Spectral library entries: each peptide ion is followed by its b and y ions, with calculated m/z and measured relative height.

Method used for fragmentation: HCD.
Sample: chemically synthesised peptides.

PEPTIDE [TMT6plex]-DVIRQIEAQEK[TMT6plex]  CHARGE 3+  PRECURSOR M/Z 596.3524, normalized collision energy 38
* m/z: 376.276; y: 10000; ion: y1
* m/z: 721.930; y: 6943; ion: y10++
* m/z: 542.322; y: 6665; ion: b7++
* m/z: 704.414; y: 6113; ion: y4
* m/z: 357.229; y: 5835; ion: b4++
* m/z: 444.266; y: 4443; ion: b2
* m/z: 345.197; y: 4167; ion: b1
* m/z: 505.318; y: 4167; ion: y2
* m/z: 633.377; y: 4167; ion: y3
* m/z: 706.391; y: 3889; ion: b10++
* m/z: 833.457; y: 3889; ion: y5
* m/z: 557.350; y: 3611; ion: b3
* m/z: 421.258; y: 1945; ion: b5++
* m/z: 641.869; y: 1945; ion: b9++
* m/z: 946.541; y: 1666; ion: y6
* m/z: 477.800; y: 1389; ion: b6++
* m/z: 577.840; y: 1389; ion: b8++
* m/z: 713.451; y: 1389; ion: b4
* m/z: 672.396; y: 1111; ion: y9++
* m/z: 1282.732; y: 1111; ion: b9
* m/z: 253.163; y: 555; ion: y2++

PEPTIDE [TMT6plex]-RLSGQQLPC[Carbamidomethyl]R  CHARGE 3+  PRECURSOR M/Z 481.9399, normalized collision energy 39
* m/z: 432.202; y: 10000; ion: y3
* m/z: 450.267; y: 9443; ion: b6++
* m/z: 175.119; y: 5000; ion: y1
* m/z: 506.809; y: 4722; ion: b7++
* m/z: 545.286; y: 2778; ion: y4
* m/z: 673.345; y: 2222; ion: y5
* m/z: 216.605; y: 1666; ion: y3++
* m/z: 386.237; y: 1666; ion: b5++
* m/z: 635.350; y: 1389; ion: b9++
* m/z: 322.208; y: 1111; ion: b4++
* m/z: 193.639; y: 833; ion: b1++
* m/z: 771.467; y: 833; ion: b5
* m/z: 335.150; y: 555; ion: y2
* m/z: 555.335; y: 555; ion: b8++
* m/z: 643.409; y: 555; ion: b4
* m/z: 899.526; y: 555; ion: b6
* m/z: 858.425; y: 278; ion: y7
* m/z: 1058.541; y: 278; ion: y9

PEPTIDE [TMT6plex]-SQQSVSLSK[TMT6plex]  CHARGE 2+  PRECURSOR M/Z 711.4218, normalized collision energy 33
* m/z: 663.424; y: 10000; ion: y4
* m/z: 849.524; y: 6499; ion: y6
* m/z: 463.308; y: 6401; ion: y2
* m/z: 759.420; y: 5698; ion: b5
* m/z: 573.319; y: 5200; ion: b3
* m/z: 660.351; y: 5200; ion: b4
* m/z: 376.276; y: 4800; ion: y1
* m/z: 762.492; y: 4800; ion: y5
* m/z: 317.202; y: 4500; ion: b1
* m/z: 445.261; y: 4399; ion: b2
* m/z: 846.452; y: 3501; ion: b6
* m/z: 959.536; y: 3501; ion: b7
* m/z: 977.583; y: 3401; ion: y7
* m/z: 1105.641; y: 3401; ion: y8
* m/z: 576.392; y: 3301; ion: y3
* m/z: 1046.568; y: 2400; ion: b8

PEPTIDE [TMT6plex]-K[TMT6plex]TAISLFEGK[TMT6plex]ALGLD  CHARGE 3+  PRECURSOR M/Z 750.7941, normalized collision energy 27
* m/z: 536.860; y: 10000; ion: b6++
* m/z: 674.916; y: 9687; ion: b8++
* m/z: 610.394; y: 6873; ion: b7++
* m/z: 436.802; y: 5313; ion: b4++
* m/z: 902.551; y: 4687; ion: y7
* m/z: 480.318; y: 4375; ion: b5++
* m/z: 882.055; y: 3124; ion: b10++
* m/z: 380.260; y: 2500; ion: b3++
* m/z: 917.574; y: 2500; ion: b11++
* m/z: 1031.593; y: 2500; ion: y8
* m/z: 1178.662; y: 2500; ion: y9
* m/z: 589.835; y: 1250; ion: y9++
* m/z: 703.426; y: 1250; ion: b9++
* m/z: 974.116; y: 1250; ion: b12++
* m/z: 247.129; y: 937; ion: y2
* m/z: 417.234; y: 937; ion: y4
* m/z: 488.271; y: 937; ion: y5
* m/z: 845.529; y: 937; ion: y6
* m/z: 1002.627; y: 937; ion: b13++
* m/z: 1378.778; y: 937; ion: y11
* m/z: 294.218; y: 625; ion: b1++
* m/z: 304.150; y: 625; ion: y3
* m/z: 344.742; y: 625; ion: b2++
* m/z: 516.300; y: 625; ion: y8++
* m/z: 872.597; y: 625; ion: b4
* m/z: 959.629; y: 625; ion: b5
* m/z: 1072.713; y: 625; ion: b6
* m/z: 1291.746; y: 625; ion: y10
* m/z: 646.377; y: 312; ion: y10++

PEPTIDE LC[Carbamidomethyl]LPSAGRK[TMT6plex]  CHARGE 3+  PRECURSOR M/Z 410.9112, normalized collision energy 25
* m/z: 479.306; y: 10000; ion: y7++
* m/z: 422.764; y: 9199; ion: y6++
* m/z: 559.321; y: 6802; ion: y8++
* m/z: 274.122; y: 2400; ion: b2
* m/z: 374.237; y: 200; ion: y5++
* m/z: 376.276; y: 200; ion: y1
* m/z: 387.206; y: 200; ion: b3
* m/z: 844.520; y: 100; ion: y6

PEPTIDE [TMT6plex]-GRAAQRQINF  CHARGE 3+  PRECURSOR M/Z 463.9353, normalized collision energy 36
* m/z: 435.267; y: 10000; ion: b6++
* m/z: 166.086; y: 3589; ion: y1
* m/z: 222.150; y: 3076; ion: b2++
* m/z: 357.216; y: 2820; ion: b5++
* m/z: 555.838; y: 2051; ion: b8++
* m/z: 499.296; y: 1538; ion: b7++
* m/z: 713.426; y: 1538; ion: b5
* m/z: 947.506; y: 1282; ion: y8
* m/z: 280.129; y: 1025; ion: y2
* m/z: 876.469; y: 1025; ion: y7
* m/z: 293.187; y: 769; ion: b4++
* m/z: 257.669; y: 513; ion: b3++
* m/z: 287.192; y: 513; ion: b1
* m/z: 612.860; y: 513; ion: b9++
* m/z: 677.373; y: 513; ion: y5
* m/z: 805.432; y: 513; ion: y6

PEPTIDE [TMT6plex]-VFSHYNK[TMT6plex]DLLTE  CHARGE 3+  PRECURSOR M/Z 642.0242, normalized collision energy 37
* m/z: 563.339; y: 10000; ion: b3
* m/z: 350.703; y: 7690; ion: b4++
* m/z: 725.398; y: 7305; ion: b8++
* m/z: 700.398; y: 5770; ion: b4
* m/z: 476.307; y: 2692; ion: b2
* m/z: 249.108; y: 2308; ion: y2
* m/z: 489.256; y: 2308; ion: b6++
* m/z: 781.940; y: 2308; ion: b9++
* m/z: 148.060; y: 1923; ion: y1
* m/z: 432.234; y: 1923; ion: b5++
* m/z: 329.239; y: 1539; ion: b1
* m/z: 863.461; y: 1539; ion: b5
* m/z: 1061.604; y: 1154; ion: y7
* m/z: 667.885; y: 769; ion: b7++
* m/z: 838.482; y: 769; ion: b10++
* m/z: 947.561; y: 769; ion: y6
* m/z: 1224.667; y: 769; ion: y8
* m/z: 612.837; y: 385; ion: y8++
* m/z: 977.504; y: 385; ion: b6

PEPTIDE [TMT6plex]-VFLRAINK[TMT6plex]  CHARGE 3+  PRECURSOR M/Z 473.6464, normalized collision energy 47
* m/z: 476.307; y: 10000; ion: b2
* m/z: 329.239; y: 9502; ion: b1
* m/z: 490.319; y: 5801; ion: y2
* m/z: 376.276; y: 3899; ion: y1
* m/z: 589.391; y: 2900; ion: b3
* m/z: 373.250; y: 2000; ion: b4++
* m/z: 674.440; y: 1801; ion: y4
* m/z: 603.403; y: 1300; ion: y3
* m/z: 472.316; y: 500; ion: y6++
* m/z: 545.850; y: 500; ion: y7++
* m/z: 408.768; y: 400; ion: b5++
* m/z: 415.774; y: 300; ion: y5++
* m/z: 522.332; y: 300; ion: b7++
* m/z: 745.492; y: 300; ion: b4
* m/z: 465.310; y: 200; ion: b6++

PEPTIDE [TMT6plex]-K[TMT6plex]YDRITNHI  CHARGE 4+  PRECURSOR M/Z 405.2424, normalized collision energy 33
* m/z: 450.603; y: 10000; ion: b7+++
* m/z: 675.401; y: 5200; ion: b7++
* m/z: 496.289; y: 3201; ion: b8+++
* m/z: 433.263; y: 2600; ion: b3++
* m/z: 132.102; y: 1801; ion: y1
* m/z: 412.589; y: 800; ion: b6+++
* m/z: 597.336; y: 800; ion: y5
* m/z: 269.161; y: 700; ion: y2
* m/z: 341.211; y: 700; ion: b4+++
* m/z: 377.222; y: 600; ion: y6++
* m/z: 375.749; y: 500; ion: b2++
* m/z: 618.379; y: 500; ion: b6++
* m/z: 294.218; y: 400; ion: b1++
* m/z: 484.251; y: 300; ion: y4
* m/z: 511.313; y: 300; ion: b4++
* m/z: 383.204; y: 200; ion: y3
* m/z: 865.518; y: 100; ion: b3

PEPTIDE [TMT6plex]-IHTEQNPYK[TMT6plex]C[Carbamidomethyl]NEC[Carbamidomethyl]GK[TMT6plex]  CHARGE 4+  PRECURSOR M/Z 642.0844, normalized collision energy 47
* m/z: 343.254; y: 10000; ion: b1
* m/z: 480.313; y: 7598; ion: b2
* m/z: 433.297; y: 5098; ion: y2
* m/z: 240.660; y: 4900; ion: b2++
* m/z: 593.328; y: 3601; ion: y3
* m/z: 291.184; y: 2900; ion: b3++
* m/z: 376.276; y: 2700; ion: y1
* m/z: 710.403; y: 2500; ion: b4
* m/z: 355.705; y: 1801; ion: b4++
* m/z: 419.735; y: 1400; ion: b5++
* m/z: 581.361; y: 1400; ion: b3
* m/z: 722.370; y: 1000; ion: y4
* m/z: 677.355; y: 800; ion: y7++
* m/z: 996.444; y: 800; ion: y6
* m/z: 807.413; y: 700; ion: y9++
* m/z: 838.462; y: 600; ion: b5
* m/z: 758.886; y: 500; ion: y8++
* m/z: 836.413; y: 500; ion: y5
* m/z: 476.756; y: 400; ion: b6++
* m/z: 952.505; y: 400; ion: b6
* m/z: 864.434; y: 300; ion: y10++

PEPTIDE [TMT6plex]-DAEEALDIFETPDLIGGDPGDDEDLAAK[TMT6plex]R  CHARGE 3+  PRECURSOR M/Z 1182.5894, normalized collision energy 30
* m/z: 708.370; y: 10000; ion: y11++
* m/z: 973.468; y: 2600; ion: b7
* m/z: 394.271; y: 1600; ion: y5++
* m/z: 1086.552; y: 1600; ion: b8
* m/z: 573.819; y: 1400; ion: y8++
* m/z: 1415.733; y: 1300; ion: y11
* m/z: 516.306; y: 1000; ion: y7++
* m/z: 935.989; y: 900; ion: y16++
* m/z: 745.357; y: 800; ion: b5
* m/z: 1362.663; y: 800; ion: b10
* m/z: 858.441; y: 700; ion: b6
* m/z: 1463.710; y: 700; ion: b11
* m/z: 674.319; y: 600; ion: b4
* m/z: 1233.620; y: 600; ion: b9
* m/z: 545.277; y: 500; ion: b3
* m/z: 822.905; y: 500; ion: y14++
* m/z: 1042.029; y: 500; ion: y18++
* m/z: 175.119; y: 400; ion: y1
* m/z: 345.197; y: 400; ion: b1
* m/z: 787.535; y: 400; ion: y5
* m/z: 1644.803; y: 400; ion: y14
* m/z: 451.785; y: 300; ion: y6++
* m/z: 1092.553; y: 300; ion: y19++
* m/z: 794.394; y: 200; ion: y13++
* m/z: 879.447; y: 200; ion: y15++
* m/z: 1031.605; y: 200; ion: y7
* m/z: 1146.632; y: 200; ion: y8
* m/z: 1287.150; y: 200; ion: y22++
* m/z: 1675.790; y: 200; ion: b13
* m/z: 337.729; y: 100; ion: y4++
* m/z: 416.234; y: 100; ion: b2
* m/z: 603.414; y: 100; ion: y3
* m/z: 674.451; y: 100; ion: y4
* m/z: 765.883; y: 100; ion: y12++
* m/z: 1230.608; y: 100; ion: y21++

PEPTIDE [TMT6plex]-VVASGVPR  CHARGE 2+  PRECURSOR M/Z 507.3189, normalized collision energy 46
* m/z: 175.119; y: 10000; ion: y1
* m/z: 643.398; y: 8164; ion: b5
* m/z: 329.239; y: 6938; ion: b1
* m/z: 272.172; y: 5205; ion: y2
* m/z: 428.307; y: 5103; ion: b2
* m/z: 586.376; y: 3572; ion: b4
* m/z: 499.344; y: 3367; ion: b3
* m/z: 685.399; y: 2551; ion: y7
* m/z: 515.294; y: 1224; ion: y5
* m/z: 742.466; y: 816; ion: b6
* m/z: 428.262; y: 408; ion: y4
* m/z: 258.150; y: 306; ion: y5++

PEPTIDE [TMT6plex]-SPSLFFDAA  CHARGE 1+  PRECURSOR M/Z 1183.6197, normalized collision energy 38
* m/z: 317.202; y: 10000; ion: b1
* m/z: 501.287; y: 7700; ion: b3
* m/z: 614.371; y: 6201; ion: b4
* m/z: 761.440; y: 3201; ion: b5
* m/z: 1023.535; y: 2600; ion: b7
* m/z: 908.508; y: 600; ion: b6
* m/z: 414.255; y: 400; ion: b2
* m/z: 1094.572; y: 300; ion: b8
* m/z: 867.425; y: 200; ion: y8

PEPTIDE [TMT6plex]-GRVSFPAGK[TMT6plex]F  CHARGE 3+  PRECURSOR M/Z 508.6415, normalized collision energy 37
* m/z: 748.456; y: 10000; ion: y5
* m/z: 374.731; y: 6899; ion: y5++
* m/z: 651.403; y: 5698; ion: y4
* m/z: 580.366; y: 5098; ion: y3
* m/z: 315.200; y: 1500; ion: b4++
* m/z: 222.150; y: 1400; ion: b2++
* m/z: 437.261; y: 1400; ion: b6++
* m/z: 388.734; y: 1100; ion: b5++
* m/z: 1001.573; y: 1100; ion: b8
* m/z: 523.344; y: 1000; ion: y2
* m/z: 776.462; y: 1000; ion: b5
* m/z: 472.779; y: 900; ion: b7++
* m/z: 895.524; y: 700; ion: y6
* m/z: 982.556; y: 700; ion: y7
* m/z: 629.393; y: 600; ion: b4
* m/z: 166.086; y: 500; ion: y1
* m/z: 501.290; y: 500; ion: b8++
* m/z: 944.552; y: 500; ion: b7
* m/z: 1081.624; y: 500; ion: y8
* m/z: 443.293; y: 300; ion: b2